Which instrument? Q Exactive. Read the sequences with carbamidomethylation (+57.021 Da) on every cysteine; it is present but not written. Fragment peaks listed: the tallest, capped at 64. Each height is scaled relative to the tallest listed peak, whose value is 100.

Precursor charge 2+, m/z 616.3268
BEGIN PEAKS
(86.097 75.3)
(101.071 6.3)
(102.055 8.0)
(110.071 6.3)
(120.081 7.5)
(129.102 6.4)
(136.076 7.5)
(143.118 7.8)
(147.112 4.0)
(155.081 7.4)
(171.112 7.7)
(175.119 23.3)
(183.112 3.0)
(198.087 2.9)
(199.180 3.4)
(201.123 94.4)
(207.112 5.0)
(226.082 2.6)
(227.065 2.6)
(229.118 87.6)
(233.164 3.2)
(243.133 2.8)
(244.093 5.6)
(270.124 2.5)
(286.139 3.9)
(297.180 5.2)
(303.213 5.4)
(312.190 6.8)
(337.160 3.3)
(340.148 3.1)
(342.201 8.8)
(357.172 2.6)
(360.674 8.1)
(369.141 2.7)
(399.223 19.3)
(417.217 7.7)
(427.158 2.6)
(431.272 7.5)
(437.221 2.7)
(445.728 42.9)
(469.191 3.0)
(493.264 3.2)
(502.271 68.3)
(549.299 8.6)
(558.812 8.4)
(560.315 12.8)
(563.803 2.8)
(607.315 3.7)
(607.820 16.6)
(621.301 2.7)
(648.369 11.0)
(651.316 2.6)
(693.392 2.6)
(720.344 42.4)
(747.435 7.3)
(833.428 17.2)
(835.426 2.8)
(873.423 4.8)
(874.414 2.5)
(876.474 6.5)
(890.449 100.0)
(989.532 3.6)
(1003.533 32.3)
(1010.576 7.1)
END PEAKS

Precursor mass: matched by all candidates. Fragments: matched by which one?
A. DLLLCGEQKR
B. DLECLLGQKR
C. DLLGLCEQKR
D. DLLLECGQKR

DLLGLCEQKR, candidate C. A count of matched b and y ions gives 11 for A, 7 for B, 16 for C and 10 for D.

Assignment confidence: very strong, 99%
Peak assignments: 175.12 y1, 303.21 y2, 431.27 y3, 560.32 y4, 720.34 y5, 360.67 y5^2, 833.43 y6, 417.22 y6^2, 890.45 y7, 445.73 y7^2, 1003.53 y8, 502.27 y8^2, 558.81 y9^2, 229.12 b2, 342.20 b3, 399.22 b4, 873.42 y7-17, 493.26 y8-18^2, 201.12 a2, 607.32 precursor-18^2, 143.12 internal-LG-28, 171.11 internal-LG, 86.10 imm L/I, 101.07 imm Q, 102.06 imm E, 874.41 y7-17 isotope